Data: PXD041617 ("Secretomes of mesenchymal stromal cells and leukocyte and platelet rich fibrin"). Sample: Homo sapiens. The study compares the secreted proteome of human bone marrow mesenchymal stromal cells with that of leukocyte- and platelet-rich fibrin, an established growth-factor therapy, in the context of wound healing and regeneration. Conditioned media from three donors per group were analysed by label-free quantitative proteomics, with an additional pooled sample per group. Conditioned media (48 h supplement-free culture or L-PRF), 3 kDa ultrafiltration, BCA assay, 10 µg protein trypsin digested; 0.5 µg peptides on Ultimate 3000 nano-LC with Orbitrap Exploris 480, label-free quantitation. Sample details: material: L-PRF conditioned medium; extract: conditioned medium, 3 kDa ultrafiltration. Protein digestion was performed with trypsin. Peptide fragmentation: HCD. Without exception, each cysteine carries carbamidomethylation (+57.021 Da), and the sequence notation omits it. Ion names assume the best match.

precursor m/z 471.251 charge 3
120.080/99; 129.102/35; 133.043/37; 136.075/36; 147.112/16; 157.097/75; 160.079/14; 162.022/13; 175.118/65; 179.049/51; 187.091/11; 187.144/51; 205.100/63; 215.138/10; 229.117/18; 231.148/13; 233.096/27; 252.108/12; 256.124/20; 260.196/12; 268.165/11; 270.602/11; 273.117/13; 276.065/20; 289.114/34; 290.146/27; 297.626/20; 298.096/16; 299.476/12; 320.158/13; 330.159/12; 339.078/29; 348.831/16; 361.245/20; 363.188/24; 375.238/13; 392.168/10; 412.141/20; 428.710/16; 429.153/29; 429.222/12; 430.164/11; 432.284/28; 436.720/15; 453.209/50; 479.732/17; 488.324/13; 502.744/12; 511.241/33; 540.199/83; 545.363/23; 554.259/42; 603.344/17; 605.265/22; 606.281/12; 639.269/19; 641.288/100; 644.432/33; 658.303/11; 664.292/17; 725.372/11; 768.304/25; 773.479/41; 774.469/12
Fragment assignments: {"y1-H2O": 129.102, "imm C(cam)": 133.043, "y1": 147.112, "y2": 260.196, "b4++": 270.602, "b2": 298.096, "y3": 361.245, "b3": 412.141, "y4": 432.284, "b4": 540.199, "y5": 545.363, "b5": 639.269, "y6": 644.432, "b6": 768.304, "y7": 773.479}
Putative IDs:
#1 HCNQVEVIATLK (high)
PTMs: only the fixed ones; Molecular formula: C60H102N18O19S; Theoretical neutral mass: 1410.7289 Da; Bonds covered: 10 of 11; Protein match: Platelet basic protein (PPBP, P02775); Residues: 88-99; Observed mass: 1410.731 Da; Termini: one end was not made by the enzyme; Order not fixed by the main ion series: H1-C2